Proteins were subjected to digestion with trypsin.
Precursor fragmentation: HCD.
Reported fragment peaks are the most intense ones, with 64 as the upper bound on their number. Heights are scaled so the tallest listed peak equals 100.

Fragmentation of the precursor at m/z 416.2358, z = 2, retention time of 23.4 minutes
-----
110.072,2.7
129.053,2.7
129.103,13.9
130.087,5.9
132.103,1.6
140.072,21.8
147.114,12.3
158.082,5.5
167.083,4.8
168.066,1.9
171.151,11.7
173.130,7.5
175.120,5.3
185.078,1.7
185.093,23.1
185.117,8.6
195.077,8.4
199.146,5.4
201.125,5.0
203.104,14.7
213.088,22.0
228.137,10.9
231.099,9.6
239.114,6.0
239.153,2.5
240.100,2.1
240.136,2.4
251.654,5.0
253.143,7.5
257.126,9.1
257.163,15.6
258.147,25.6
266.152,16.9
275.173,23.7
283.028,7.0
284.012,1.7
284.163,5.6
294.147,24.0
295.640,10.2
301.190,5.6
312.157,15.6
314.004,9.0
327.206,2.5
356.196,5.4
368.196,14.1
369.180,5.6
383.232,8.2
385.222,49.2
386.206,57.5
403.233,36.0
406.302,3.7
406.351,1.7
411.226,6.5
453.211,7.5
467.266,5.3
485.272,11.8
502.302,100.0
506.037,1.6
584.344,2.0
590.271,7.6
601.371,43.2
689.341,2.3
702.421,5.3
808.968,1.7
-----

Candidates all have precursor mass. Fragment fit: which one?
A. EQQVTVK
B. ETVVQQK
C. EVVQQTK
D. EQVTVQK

Option B, ETVVQQK. Ion matches (b and y): 2 for A, 9 for B, 2 for C and 3 for D.

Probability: 99%
Fragment assignments: y4 at 502.302 | y3-NH3 at 386.206 | y3-H2O at 385.222 | y5 at 601.371 | y3 at 403.233 | y2-NH3 at 258.147 | y2 at 275.173 | b2-H2O at 213.088 | b3-H2O at 312.157 | y2-H2O at 257.163 | a2 at 203.104 | y1-H2O at 129.103 | y1 at 147.114 | y4-NH3 at 485.272 | int VV-CO at 171.151 | int VQ at 228.137 | b2 at 231.099 | int QQ at 257.126 | int TV-CO at 173.130 | b4-H2O at 411.226 | y1-NH3 at 130.087 | y5++ at 301.190 | int VV at 199.146 | int VQQ at 356.196 | y6 at 702.421 | y4++ at 251.654 | int TV at 201.125 | int VVQ at 327.206 | y5-NH3 at 584.344